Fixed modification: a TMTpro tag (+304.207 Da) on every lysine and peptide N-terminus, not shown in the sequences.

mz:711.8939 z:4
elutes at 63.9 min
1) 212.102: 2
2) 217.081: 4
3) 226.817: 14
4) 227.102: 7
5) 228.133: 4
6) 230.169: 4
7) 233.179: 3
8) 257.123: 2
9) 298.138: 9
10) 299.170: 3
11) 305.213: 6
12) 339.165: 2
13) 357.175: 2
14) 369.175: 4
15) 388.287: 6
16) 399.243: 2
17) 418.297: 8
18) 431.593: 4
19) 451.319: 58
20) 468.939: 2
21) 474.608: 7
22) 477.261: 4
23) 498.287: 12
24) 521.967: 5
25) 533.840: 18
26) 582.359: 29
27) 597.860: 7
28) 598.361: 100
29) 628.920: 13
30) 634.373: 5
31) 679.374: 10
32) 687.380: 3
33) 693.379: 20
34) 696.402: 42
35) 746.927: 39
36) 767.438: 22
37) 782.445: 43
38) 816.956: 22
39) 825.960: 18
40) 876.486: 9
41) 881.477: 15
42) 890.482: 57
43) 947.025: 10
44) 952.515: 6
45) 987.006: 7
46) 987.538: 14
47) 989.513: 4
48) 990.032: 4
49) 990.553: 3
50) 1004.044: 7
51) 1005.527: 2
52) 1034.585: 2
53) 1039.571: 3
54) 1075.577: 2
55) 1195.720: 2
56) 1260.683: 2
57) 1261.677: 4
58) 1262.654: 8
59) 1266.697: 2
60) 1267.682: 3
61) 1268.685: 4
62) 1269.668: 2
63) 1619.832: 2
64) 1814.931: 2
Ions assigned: 217.081: int(SE), 227.102: int(EP), 228.133: int(LN), 257.123: int(NAA), 298.138: int(PEA), 299.170: int(LNA), 305.213: tag ion, 339.165: int(ELN-H2O), 357.175: int(ELN), 369.175: int(PEAA), 418.297: b1, 451.319: y1, 533.840: b4^2, 582.359: y2, 598.361: b5^2, 634.373: b3, 679.374: y3-NH3, 696.402: y3, 746.927: b8^2, 767.438: y4, 782.445: b9^2, 816.956: b10-H2O^2, 825.960: b10^2, 881.477: b11-H2O^2, 890.482: b11^2, 947.025: b12^2, 952.515: y6, 1004.044: b13^2, 1039.571: b14^2, 1195.720: b5
Candidate sequences:
1) LSEKEPEAASELNAANMK	0.99
Intensity explained: 75%
Cleavages seen: 14 of 17
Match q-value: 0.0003
Protein match: Two-component response regulator (Bd0233, Q6MR66)
Neutral mass: 2843.546 Da

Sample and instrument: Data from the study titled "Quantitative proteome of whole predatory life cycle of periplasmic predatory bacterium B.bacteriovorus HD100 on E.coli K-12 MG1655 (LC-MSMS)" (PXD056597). Sample from Bdellovibrio bacteriovorus HD100. Experimental condition: strain: HD100 and K-12 MG1655; material: cell pellet; genotype: wild type; medium: Ca/HEPES buffer. Protease used: trypsin. Tandem mass spectra were obtained on Orbitrap Fusion Lumos.